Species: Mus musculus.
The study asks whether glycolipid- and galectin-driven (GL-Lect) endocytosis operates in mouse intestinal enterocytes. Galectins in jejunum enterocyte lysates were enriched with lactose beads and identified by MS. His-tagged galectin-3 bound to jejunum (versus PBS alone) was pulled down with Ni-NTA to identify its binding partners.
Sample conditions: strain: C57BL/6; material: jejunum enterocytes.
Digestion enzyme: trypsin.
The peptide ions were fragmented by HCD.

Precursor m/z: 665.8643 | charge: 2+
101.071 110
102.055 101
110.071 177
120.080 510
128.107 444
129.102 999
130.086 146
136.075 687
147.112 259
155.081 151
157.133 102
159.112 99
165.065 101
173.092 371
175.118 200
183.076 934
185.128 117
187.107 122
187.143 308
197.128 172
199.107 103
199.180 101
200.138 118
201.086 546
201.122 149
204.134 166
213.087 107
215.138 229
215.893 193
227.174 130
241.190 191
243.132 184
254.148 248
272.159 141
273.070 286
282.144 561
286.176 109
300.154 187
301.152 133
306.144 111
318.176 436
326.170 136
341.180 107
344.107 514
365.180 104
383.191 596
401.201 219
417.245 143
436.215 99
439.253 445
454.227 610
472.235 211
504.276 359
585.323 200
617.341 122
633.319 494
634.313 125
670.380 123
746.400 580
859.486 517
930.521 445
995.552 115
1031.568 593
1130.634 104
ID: (ac)-ASVTALIESVNGK
Posterior probability: 90%
Modified residues: acetylation on the N-terminus
Chemical formula: C57H99N15O21
Precursor error: +0.0 ppm
Protein's organism: Mus musculus
Neutral mass: 1329.714 Da
Residues the ladder does not order: A1-S2
Peak labels: y1-H2O = 129.102; b2-H2O = 183.076; b5-H2O = 454.227; b4-H2O = 383.191; y10 = 1031.568; y7 = 746.400; b3-H2O = 282.144; b2 = 201.086; y8 = 859.486; y6 = 633.319; y9 = 930.521; y3 = 318.176; a2 = 173.092; y5 = 504.276; y1 = 147.112; int. IE-CO = 215.138; b4 = 401.201; b5 = 472.235; b6 = 585.323; b3 = 300.154; int. IE = 243.132; y2 = 204.134; int. VT = 201.122; y1-NH3 = 130.086; y4 = 417.245; a3 = 272.159; y3-NH3 = 301.152; int. LI = 227.174; y2-NH3 = 187.107; int. AL = 185.128; int. TAL = 286.176; y11 = 1130.634; int. AL-CO = 157.133; int. LI-CO = 199.180; imm E = 102.055